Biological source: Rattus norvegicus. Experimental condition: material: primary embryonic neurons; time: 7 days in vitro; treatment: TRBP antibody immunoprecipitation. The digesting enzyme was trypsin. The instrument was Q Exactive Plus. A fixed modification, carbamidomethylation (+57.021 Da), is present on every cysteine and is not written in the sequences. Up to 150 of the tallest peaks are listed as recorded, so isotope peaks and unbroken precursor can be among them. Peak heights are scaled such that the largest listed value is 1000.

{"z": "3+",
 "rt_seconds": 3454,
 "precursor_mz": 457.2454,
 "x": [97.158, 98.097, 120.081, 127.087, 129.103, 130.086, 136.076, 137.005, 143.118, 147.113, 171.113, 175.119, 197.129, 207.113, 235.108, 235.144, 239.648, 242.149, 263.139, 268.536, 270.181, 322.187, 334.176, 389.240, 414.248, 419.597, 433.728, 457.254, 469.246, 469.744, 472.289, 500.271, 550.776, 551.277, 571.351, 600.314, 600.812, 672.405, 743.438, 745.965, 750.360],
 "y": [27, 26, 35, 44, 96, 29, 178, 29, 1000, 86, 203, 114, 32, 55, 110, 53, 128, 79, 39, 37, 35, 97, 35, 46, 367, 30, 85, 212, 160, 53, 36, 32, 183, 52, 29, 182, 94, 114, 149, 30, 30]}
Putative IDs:
1) GIVYAVSSDRFR - 99%
Modified residues: none
Formula: C61H96N18O18
Calculated monoisotopic mass: 1368.7150 Da
Share of listed intensity explained: 66%
Protein's organism: Rattus norvegicus
Precursor neutral mass: 1368.714 Da
Identified fragments: 143.118 a2+; 171.113 b2+; 550.776 y9++; 600.314 y10++; 136.076 immonium Y; 469.246 y8++; 239.648 y3++; 175.119 y1+; 235.108 YA internal; 322.187 y2+; 600.812 y10++ isotope; 433.728 y7++; 207.113 YA-CO internal; 235.144 VY-CO internal; 469.744 y8++ isotope; 551.277 y9++ isotope; 263.139 VY internal; 270.181 b3+; 334.176 VYA internal; 120.081 immonium F; 750.360 y6-NH3+